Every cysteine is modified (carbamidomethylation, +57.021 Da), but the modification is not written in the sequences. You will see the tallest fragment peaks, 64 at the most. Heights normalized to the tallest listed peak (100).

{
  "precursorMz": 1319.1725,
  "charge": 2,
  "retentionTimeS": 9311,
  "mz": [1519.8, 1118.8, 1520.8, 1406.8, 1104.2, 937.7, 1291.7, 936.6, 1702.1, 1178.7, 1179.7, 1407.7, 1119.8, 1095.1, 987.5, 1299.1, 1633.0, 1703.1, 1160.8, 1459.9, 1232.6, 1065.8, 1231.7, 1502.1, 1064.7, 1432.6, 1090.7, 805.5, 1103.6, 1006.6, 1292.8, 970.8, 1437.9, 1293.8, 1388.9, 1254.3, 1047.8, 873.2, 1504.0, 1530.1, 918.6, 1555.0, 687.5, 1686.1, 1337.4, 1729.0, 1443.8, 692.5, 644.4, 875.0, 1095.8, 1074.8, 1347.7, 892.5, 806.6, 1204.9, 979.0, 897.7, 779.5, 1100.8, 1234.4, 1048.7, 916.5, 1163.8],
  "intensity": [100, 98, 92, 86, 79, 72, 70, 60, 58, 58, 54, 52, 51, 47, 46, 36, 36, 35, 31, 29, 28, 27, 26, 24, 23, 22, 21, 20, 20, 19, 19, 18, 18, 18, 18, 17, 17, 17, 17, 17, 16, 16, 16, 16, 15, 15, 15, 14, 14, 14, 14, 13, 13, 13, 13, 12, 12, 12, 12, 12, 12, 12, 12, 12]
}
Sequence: [Delta:H(2)C(2)]-EYLPFESLILDLNQPFDVTETK - very likely, 85%
Modifications: an acetaldehyde adduct on the N-terminus; Bonds covered: 10 of 21; Protein's organism: Staphylococcus aureus; Measured neutral mass: 2636.330 Da
Ion assignments: 1519.8 is y13 | 1118.8 is b9 | 1520.8 is y13+i | 1406.8 is y12 | 1291.7 is y11 | 936.6 is y8 | 1702.1 is b14 | 1178.7 is y10 | 1179.7 is y10+i | 1407.7 is y12+i | 1119.8 is b9+i | 987.5 is b8-H2O | 1633.0 is y14 | 1703.1 is b14+i | 1459.9 is b12 | 1231.7 is b10 | 1064.7 is y9 | 1090.7 is a9 | 805.5 is b6 | 1292.8 is y11+i | 1388.9 is y12-H2O | 918.6 is y8-H2O | 1729.0 is y15-NH3 | 692.5 is y6 | 892.5 is b7 | 806.6 is b6+i | 1100.8 is b9-H2O

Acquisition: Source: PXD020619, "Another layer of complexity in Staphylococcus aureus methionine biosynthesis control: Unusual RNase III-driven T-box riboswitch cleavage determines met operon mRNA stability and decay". Sample species: Staphylococcus aureus subsp. aureus str. Newman. Proteolytic enzyme: trypsin. The technique used to fragment the peptides was CID. Fragment m/z values are accurate only to about 0.5.